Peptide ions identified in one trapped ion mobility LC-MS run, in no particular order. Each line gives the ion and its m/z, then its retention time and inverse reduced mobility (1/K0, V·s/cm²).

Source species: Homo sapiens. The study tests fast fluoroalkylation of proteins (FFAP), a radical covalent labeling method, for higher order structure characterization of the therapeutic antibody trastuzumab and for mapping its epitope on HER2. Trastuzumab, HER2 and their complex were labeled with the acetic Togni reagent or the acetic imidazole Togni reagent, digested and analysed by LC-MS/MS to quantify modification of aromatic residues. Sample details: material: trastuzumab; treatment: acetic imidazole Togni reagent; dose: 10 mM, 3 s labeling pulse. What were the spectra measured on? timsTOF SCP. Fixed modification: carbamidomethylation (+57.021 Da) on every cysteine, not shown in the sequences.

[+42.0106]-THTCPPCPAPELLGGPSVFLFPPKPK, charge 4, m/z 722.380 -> 1/K0 0.927, RT 34.6 min
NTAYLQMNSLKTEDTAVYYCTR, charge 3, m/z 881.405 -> 1/K0 1.083, RT 22.2 min